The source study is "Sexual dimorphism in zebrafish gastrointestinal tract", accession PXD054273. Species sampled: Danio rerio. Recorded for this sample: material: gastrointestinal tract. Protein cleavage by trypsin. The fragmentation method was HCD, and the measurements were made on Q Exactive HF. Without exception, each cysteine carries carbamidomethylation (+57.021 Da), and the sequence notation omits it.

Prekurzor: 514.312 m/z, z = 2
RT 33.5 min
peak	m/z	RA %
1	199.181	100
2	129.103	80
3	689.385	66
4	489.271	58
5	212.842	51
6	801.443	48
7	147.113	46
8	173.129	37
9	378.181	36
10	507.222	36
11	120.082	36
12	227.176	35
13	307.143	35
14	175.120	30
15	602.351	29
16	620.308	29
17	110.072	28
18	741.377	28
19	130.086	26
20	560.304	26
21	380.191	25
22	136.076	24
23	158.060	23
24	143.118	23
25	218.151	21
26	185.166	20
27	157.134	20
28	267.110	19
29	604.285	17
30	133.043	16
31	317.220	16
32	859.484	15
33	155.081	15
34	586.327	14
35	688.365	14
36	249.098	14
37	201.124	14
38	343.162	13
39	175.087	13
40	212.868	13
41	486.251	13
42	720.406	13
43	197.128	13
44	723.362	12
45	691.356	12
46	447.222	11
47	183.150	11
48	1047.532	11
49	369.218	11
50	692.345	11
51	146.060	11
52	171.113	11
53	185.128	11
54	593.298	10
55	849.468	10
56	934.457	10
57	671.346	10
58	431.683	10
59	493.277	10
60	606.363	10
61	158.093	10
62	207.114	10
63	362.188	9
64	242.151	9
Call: IILQIDNAK (prob. 0.99)
Modifications: none | Formula: C46H82N12O14 | Monoisotopic mass: 1026.6073 Da | Explained intensity: 30% | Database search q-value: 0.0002 | Protein: Keratin 97 (krt97, Q6DHU3) | Residues: 149-157 | Observed mass: 1026.609 Da | Order not fixed by the main ion series: D6-N7
Peak annotations:
| m/z | ion |
|---|---|
| 129.10 | y1-H2O |
| 130.09 | y1-NH3 |
| 147.11 | y1 |
| 199.18 | a2 |
| 201.12 | y2-NH3 |
| 218.15 | y2 |
| 227.18 | b2 |
| 343.16 | int(IDN) |
| 447.22 | y4 |
| 560.30 | y5 |
| 671.35 | y6-NH3 |
| 688.37 | y6 |
| 801.44 | y7 |
Probable co-eluting peptide: VKEETPGLSIGDVAK, 3+, precursor 514.95. Ions: y3 317.22, y6 602.35, y7 689.39, b7 741.38, y9 859.48